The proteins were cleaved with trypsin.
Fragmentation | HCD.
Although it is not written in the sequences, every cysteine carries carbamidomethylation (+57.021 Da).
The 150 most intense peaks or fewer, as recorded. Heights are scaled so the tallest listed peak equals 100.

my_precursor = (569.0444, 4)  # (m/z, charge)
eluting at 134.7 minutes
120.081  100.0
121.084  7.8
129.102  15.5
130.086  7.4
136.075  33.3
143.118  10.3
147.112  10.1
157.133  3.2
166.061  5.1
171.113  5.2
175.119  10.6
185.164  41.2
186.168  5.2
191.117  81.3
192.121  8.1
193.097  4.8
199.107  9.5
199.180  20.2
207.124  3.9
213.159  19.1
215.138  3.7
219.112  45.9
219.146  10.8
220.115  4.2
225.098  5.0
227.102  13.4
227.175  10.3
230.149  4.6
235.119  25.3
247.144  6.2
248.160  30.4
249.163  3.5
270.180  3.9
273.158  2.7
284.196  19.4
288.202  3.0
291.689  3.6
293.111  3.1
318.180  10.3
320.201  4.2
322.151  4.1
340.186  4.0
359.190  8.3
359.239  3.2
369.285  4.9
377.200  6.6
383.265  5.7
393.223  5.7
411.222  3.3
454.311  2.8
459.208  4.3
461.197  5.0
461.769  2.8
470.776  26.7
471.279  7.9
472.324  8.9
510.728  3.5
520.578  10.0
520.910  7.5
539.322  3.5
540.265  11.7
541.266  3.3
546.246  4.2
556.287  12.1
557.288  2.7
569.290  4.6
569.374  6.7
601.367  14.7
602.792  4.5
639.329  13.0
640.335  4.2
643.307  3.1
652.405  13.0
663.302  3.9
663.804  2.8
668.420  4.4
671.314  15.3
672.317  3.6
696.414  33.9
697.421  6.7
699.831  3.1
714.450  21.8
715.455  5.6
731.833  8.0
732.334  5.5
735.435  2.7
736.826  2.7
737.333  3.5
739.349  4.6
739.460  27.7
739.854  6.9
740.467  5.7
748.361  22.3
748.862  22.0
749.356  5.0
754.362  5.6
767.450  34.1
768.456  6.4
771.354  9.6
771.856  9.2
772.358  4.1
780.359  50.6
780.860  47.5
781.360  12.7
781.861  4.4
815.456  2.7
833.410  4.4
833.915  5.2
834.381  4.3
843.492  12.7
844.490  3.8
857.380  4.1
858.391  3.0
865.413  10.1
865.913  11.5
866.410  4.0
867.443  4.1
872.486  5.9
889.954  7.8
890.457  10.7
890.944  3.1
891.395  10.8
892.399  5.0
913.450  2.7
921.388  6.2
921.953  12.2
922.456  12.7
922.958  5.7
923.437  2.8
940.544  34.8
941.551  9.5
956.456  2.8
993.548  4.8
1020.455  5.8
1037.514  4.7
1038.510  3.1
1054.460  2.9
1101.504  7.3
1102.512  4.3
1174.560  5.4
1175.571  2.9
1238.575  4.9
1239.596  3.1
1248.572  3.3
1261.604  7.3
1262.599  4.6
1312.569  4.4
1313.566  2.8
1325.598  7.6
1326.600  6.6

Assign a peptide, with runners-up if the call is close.
AFVILGIPHSHSM(+15.99)LDVYETK, near certain

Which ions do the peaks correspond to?
y(1) at 147.11, y(2) at 248.16, y(3) at 377.20, y(4) at 540.27, y(5) at 639.33, y(6) at 754.36, y(7) at 867.44, y(9) at 1101.50, y(10) at 1238.58, y(11) at 1325.60, y(11)^2 at 663.30, y(12)^2 at 731.83, y(13)^2 at 780.36, y(13)^3 at 520.58, y(15)^2 at 865.41, y(16)^2 at 921.95, b(2) at 219.11, b(3) at 318.18, b(6) at 601.37, b(7) at 714.45, y(1)-H2O at 129.10, y(1)-NH3 at 130.09, y(2)-H2O at 230.15, y(3)-H2O at 359.19, y(6)-NH3 at 737.33, y(9)-CH4SO at 1037.51, y(11)-CH4SO at 1261.60, y(12)-CH4SO^2 at 699.83, y(13)-CH4SO^2 at 748.36, y(13)-H2O^2 at 771.35, y(15)-CH4SO^2 at 833.41, y(16)-CH4SO^2 at 889.95, y(16)-NH3^2 at 913.45, a(2) at 191.12, LG-CO internal at 143.12, LG internal at 171.11, VI-CO internal at 185.16, IL-CO internal at 199.18, PH-CO internal at 207.12, VI internal at 213.16, FV-CO internal at 219.15, HS internal at 225.10, IL internal at 227.18, PH internal at 235.12, FV internal at 247.14, ILG internal at 284.20, YE internal at 293.11, PHS internal at 322.15, VILG internal at 383.27, PHSH internal at 459.21, immonium F at 120.08, immonium Y at 136.08, immonium F 13C at 121.08, VI-CO internal 13C at 186.17, a(2) 13C at 192.12, b(2) 13C at 220.12, y(2) 13C at 249.16, y(13)^3 13C at 520.91, y(4) 13C at 541.27, y(5) 13C at 640.34, y(11)^2 13C at 663.80, b(7) 13C at 715.46, y(12)^2 13C at 732.33, y(13)-CH4SO^2 13C at 748.86, y(13)-H2O^2 13C at 771.86, y(13)-H2O^2 13C2 at 772.36, y(13)^2 13C at 780.86, y(13)^2 13C2 at 781.36, y(13)^2 13C3 at 781.86, y(15)-CH4SO^2 13C at 833.92, y(15)^2 13C at 865.91, y(15)^2 13C2 at 866.41, y(16)-CH4SO^2 13C at 890.46, y(16)^2 13C at 922.46, y(16)^2 13C2 at 922.96, y(9)-CH4SO 13C at 1038.51, y(9) 13C at 1102.51, y(11)-CH4SO 13C at 1262.60, y(11) 13C at 1326.60
Probably mixed in: RALIAGGGAPEIELALR (3+), giving y(1) at 175.12, y(2) at 288.20, y(3) at 359.24, b(4) at 454.31, y(4) at 472.32, b(8) at 696.41, b(9) at 767.45, y(7) at 843.49, y(8) at 940.54, b(11) at 993.55